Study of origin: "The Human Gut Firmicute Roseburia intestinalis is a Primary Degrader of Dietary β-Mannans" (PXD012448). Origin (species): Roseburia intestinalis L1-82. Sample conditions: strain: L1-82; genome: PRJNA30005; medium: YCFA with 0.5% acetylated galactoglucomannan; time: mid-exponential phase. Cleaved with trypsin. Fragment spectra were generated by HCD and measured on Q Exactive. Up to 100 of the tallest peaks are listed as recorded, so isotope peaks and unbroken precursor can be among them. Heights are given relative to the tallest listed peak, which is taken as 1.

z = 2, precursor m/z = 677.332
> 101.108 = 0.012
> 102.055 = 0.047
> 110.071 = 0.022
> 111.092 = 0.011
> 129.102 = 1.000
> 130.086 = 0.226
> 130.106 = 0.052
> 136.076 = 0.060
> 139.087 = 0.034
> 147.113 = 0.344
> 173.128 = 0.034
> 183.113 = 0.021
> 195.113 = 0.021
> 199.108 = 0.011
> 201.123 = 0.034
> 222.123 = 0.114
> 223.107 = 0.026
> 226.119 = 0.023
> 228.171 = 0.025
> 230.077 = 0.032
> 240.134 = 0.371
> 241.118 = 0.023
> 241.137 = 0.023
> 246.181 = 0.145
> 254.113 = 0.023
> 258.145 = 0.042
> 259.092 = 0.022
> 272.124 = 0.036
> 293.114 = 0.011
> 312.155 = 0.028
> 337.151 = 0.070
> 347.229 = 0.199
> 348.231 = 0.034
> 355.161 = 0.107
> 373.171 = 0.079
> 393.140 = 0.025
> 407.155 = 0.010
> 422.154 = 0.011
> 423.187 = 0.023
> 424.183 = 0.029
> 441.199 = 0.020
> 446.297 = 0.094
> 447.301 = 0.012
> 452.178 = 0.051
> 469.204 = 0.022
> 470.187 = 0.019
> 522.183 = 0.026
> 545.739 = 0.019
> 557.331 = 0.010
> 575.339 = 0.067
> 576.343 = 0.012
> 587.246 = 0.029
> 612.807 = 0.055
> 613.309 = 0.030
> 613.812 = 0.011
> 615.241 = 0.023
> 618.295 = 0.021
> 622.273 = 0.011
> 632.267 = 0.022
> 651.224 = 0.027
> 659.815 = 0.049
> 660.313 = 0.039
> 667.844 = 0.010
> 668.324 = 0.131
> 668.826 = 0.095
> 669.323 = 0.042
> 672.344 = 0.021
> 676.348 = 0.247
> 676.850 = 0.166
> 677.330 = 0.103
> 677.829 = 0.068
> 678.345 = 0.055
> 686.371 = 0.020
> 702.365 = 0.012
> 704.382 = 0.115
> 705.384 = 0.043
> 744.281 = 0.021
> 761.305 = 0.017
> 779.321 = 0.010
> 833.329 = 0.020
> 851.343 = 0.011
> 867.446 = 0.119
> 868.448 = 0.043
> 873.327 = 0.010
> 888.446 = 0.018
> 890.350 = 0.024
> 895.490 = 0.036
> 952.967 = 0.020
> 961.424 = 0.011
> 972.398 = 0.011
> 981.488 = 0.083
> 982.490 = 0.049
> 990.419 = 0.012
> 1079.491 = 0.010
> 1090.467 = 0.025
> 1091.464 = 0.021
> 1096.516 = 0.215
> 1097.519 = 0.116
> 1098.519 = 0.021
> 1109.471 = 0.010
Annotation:
- y1 +K, 147.11
- y2 +V, 246.18
- y3 +T, 347.23
- y4 +V, 446.30
- y5 +E, 575.34
- y6 +E, 704.38
- y7 +Y, 867.45
- y8 +N, 981.49
- y9 +D, 1096.52
- y10^2 +K, 612.81
- b2 +EK, 258.15
- b3 +D, 373.17
- b6 +NYE, 779.32
- y1-H2O, 129.10
- y1-NH3, 130.09
- y2-H2O, 228.17
- y5-H2O, 557.33
- y6-H2O, 686.37
- y9-NH3, 1079.49
- b2-H2O, 240.13
- b2-NH3, 241.12
- b3-H2O, 355.16
- b4-H2O, 469.20
- b4-NH3, 470.19
- b5-H2O, 632.27
- b6-H2O, 761.31
- b7-H2O, 890.35
- b9-H2O, 1090.47
- b9-H2O^2, 545.74
- a1, 102.06
- p-H2O^2, 668.32
- p^2, 677.33
- int. VT-CO, 173.13
- int. VT-H2O, 183.11
- int. VT, 201.12
- int. DN, 230.08
- int. EE, 259.09
- int. YE, 293.11
- int. DNY, 393.14
- int. NYE, 407.16
- int. YEE, 422.15
- int. DNYE, 522.18
- imm K, 101.11
- imm Y, 136.08
- y1-H2O isotope, 130.11
- b2-H2O isotope, 241.14
- y3 isotope, 348.23
- y4 isotope, 447.30
- y5 isotope, 576.34
- y10^2 isotope, 613.31
- y10^2 2nd isotope, 613.81
- p-H2O^2 isotope, 668.83
- p-H2O^2 2nd isotope, 669.32
- p^2 isotope, 677.83
- y6 isotope, 705.38
- y7 isotope, 868.45
- y8 isotope, 982.49
- b9-H2O isotope, 1091.46
- y9 isotope, 1097.52
- y9 2nd isotope, 1098.52
Best hit: EKDNYEEVTVK
Conf.: confident
Theoretical neutral mass: 1352.6460 Da | Cleavages seen: 10 of 10 | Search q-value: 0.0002 | From protein: Large ribosomal subunit protein bL17 (rplQ, C7GCX2) | Protein's organism: Roseburia intestinalis | Observed mass: 1352.649 Da | Order not shown by the fragments: none